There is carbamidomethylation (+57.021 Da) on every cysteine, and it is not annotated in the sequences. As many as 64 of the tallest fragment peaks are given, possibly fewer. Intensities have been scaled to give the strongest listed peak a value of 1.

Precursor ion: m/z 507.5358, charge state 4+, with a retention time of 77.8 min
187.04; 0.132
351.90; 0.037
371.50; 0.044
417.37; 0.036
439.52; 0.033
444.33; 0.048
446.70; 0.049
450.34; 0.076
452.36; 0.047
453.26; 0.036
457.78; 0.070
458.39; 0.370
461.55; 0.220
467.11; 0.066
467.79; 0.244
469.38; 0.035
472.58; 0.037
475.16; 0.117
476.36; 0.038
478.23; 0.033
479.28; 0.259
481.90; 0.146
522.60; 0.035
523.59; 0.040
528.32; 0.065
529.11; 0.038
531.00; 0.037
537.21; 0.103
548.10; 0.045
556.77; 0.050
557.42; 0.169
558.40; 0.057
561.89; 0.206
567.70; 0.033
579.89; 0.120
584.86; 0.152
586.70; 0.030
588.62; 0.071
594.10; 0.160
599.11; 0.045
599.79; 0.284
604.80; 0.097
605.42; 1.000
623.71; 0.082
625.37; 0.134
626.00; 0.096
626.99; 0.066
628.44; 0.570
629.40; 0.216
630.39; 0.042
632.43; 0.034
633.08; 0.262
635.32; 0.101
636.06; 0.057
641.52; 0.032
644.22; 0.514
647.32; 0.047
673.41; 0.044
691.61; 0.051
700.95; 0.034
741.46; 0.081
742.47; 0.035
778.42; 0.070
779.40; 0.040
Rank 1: DVYRLMHENKIAGRIVL
Confidence: 0.99
Close rivals: none found
PTMs: none
Formula: C90H151N27O24S
Monoisotopic mass: 2026.1146 Da
Precursor mass error: -0.2 ppm
Cleavages seen: 8 of 16
Source protein: Alcohol dehydrogenase (adh1, P00332)
Location: 330-346
Protein's organism: Schizosaccharomyces pombe
Measured neutral mass: 2026.114 Da
Residues the ladder does not order: D1-V2, Y3-L5, E8-N9, G13-L17
Assignments: a2 187.04; b7++ 458.39; y5 557.42; y5 isotope 558.40; b9++ 579.89; y15+++ 605.42; y11++ 625.37; y6 628.44; b10++ 644.22; b5 647.32; y7 741.46; y7 isotope 742.47; b6 778.42; b6 isotope 779.40

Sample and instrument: Species of origin: Schizosaccharomyces pombe OY26. Conditions of this sample: strain: oy26; material: whole cell lysate; extract: in-gel digest with AspN. Cleavage enzyme: Asp-N. The mass spectrometer used was LTQ Orbitrap Elite, with CID as the fragmentation method. Low-resolution MS/MS; allow 0.5 m/z on fragment masses.